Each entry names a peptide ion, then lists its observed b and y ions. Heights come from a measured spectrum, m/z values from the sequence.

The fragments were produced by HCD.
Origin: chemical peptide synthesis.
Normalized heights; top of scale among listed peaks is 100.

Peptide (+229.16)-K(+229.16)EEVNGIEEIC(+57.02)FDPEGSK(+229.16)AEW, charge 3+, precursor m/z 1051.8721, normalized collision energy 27
205.097	2	y1
358.739	3	b2++
405.177	1	y3
423.260	6	b3++
472.794	6	b4++
529.816	10	b5++
558.327	9	b6++
566.795	40	y8++
587.428	2	b1
614.869	23	b7++
624.309	5	y9++
679.390	28	b8++
697.843	3	y10++
716.471	2	b2
743.911	93	b9++
762.435	7	y4
777.858	6	y11++
800.453	66	b10++
834.400	3	y12++
845.513	2	b3
849.467	6	y5
880.469	40	b11++
906.488	21	y6
944.582	6	b4
954.003	13	b12++
1011.516	93	b13++
1035.531	7	y7
1058.625	3	b5
1060.043	1	b14++
1124.564	4	b15++
1132.584	100	y8
1228.730	5	b7
1247.611	25	y9
1357.773	3	b8
1394.679	13	y10
1486.815	3	b9
1554.710	11	y11
1599.899	3	b10
1667.794	2	y12
1796.836	1	y13

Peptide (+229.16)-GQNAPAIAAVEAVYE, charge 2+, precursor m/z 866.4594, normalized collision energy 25
311.124	100	y2
410.192	25	y3
481.229	17	y4
600.330	58	b4
610.272	17	y5
768.420	33	b6
881.504	92	b7
952.541	75	b8
1023.578	92	b9
1122.647	42	b10
1251.689	25	b11
1322.727	25	b12
1421.795	17	b13

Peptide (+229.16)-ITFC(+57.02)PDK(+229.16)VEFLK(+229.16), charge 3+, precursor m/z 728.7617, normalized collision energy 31
343.254	33	b1
376.276	18	y1
444.302	12	b2
489.360	8	y2
591.370	8	b3
611.402	100	y6++
636.428	14	y3
660.873	15	b7++
710.407	12	b8++
717.442	13	y8++
751.401	7	b4
765.471	10	y4
774.928	11	b9++
797.457	6	y9++
848.454	5	b5
864.539	4	y5
870.992	6	y10++
905.005	4	b11++
921.515	19	y11++
963.481	21	b6

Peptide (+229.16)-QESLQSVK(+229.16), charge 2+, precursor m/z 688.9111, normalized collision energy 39
358.229	48	b1
376.276	100	y1
475.344	24	y2
487.271	38	b2
562.376	52	y3
574.303	44	b3
687.387	44	b4
690.435	37	y4
803.519	15	y5
815.446	38	b5
890.551	31	y6
902.478	32	b6
1001.547	16	b7
1019.593	26	y7

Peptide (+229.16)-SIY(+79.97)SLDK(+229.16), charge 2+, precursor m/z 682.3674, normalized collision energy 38
317.202	46	b1
376.276	100	y1
430.286	26	b2
491.303	22	y2
604.387	11	y3
691.419	18	y4
760.348	7	b4
873.432	7	b5
934.448	12	y5
988.459	31	b6
1047.532	7	y6

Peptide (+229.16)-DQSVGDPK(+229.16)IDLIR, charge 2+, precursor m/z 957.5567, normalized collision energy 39
175.119	49	y1
288.203	6	y2
345.197	61	b1
401.287	99	y3
473.256	26	b2
516.314	10	y4
542.358	55	y7++
560.288	30	b3
628.382	1	y9++
629.398	4	y5
643.361	4	b8++
659.356	13	b4
716.378	8	b5
721.432	1	y11++
757.417	14	b10++
785.462	3	y12++
813.959	3	b11++
831.405	93	b6
870.501	3	b12++
1083.709	100	y7
1198.736	1	y8
1255.757	3	y9
1285.715	1	b8
1354.826	1	y10
1513.826	2	b10
1569.916	2	y12

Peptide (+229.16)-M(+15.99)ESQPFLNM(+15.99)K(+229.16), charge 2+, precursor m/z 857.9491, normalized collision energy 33
376.276	78	y1
377.206	36	b1
497.783	10	y6++
506.248	32	b2
523.311	19	y2
593.280	27	b3
637.354	46	y3
721.339	90	b4
750.438	29	y4
897.507	7	y5
965.460	17	b6
994.559	100	y6
1078.544	17	b7
1122.618	12	y7
1192.587	8	b8
1209.650	15	y8
1338.693	8	y9

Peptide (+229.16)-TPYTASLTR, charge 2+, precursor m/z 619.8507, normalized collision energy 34
175.119	39	y1
276.167	3	y2
331.218	100	b1
389.251	2	y3
454.745	3	y8++
476.283	2	y4
547.320	4	y5
591.334	6	b3
648.367	6	y6
692.382	5	b4
763.419	6	b5
811.431	3	y7
850.451	9	b6
908.484	52	y8
963.535	4	b7
1064.583	5	b8

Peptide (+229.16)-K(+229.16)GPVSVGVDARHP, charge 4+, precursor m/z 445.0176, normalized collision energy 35
116.071	31	y1
240.638	13	y4++
253.130	3	y2
294.218	2	b1++
298.151	3	y5++
322.728	27	b2++
347.685	2	y6++
371.255	3	b3++
376.196	3	y7++
409.231	3	y3
420.789	42	b4++
464.305	100	b5++
480.268	20	y4
508.980	27	b11+++
513.839	18	b6++
542.350	65	b7++
554.667	5	b12+++
591.884	4	b8++
595.295	32	y5
649.398	22	b9++
684.916	4	b10++
694.363	3	y6
751.385	14	y7
762.967	3	b11++
850.453	1	y8
927.603	1	b5

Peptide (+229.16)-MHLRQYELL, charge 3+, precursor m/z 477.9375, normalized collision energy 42
132.102	83	y1
245.186	13	y2
249.638	16	b2++
306.180	4	b3++
361.211	59	b1
384.231	100	b4++
448.260	60	b5++
498.270	68	b2
529.792	39	b6++
594.313	43	b7++
611.354	24	b3
767.455	4	b4
895.513	2	b5

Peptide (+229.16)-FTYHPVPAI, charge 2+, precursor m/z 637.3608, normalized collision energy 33
203.139	7	y2
300.192	100	y3
377.239	3	b1
389.708	85	b4++
399.260	2	y4
438.234	24	b5++
478.286	8	b2
487.768	53	b6++
496.313	4	y5
571.813	7	b8++
641.350	45	b3
778.409	74	b4
875.461	11	b5
974.530	41	b6

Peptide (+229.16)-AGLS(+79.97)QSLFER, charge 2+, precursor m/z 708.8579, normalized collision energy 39
175.119	100	y1
301.207	36	b1
304.162	10	y2
358.229	34	b2
451.230	15	y3
471.313	24	b3
564.314	11	y4
779.405	10	y6

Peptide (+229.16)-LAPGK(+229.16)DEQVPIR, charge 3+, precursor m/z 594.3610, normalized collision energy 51
175.119	100	y1
288.203	6	y2
343.254	100	b1
385.256	51	y3
414.291	73	b2
428.730	2	y7++
463.315	7	b5++
484.324	14	y4
511.344	2	b3
520.829	42	b6++
568.366	7	b4
585.350	17	b7++
612.383	19	y5
649.379	7	b8++
684.396	1	y10++
741.425	40	y6
856.452	16	y7
1367.784	1	y10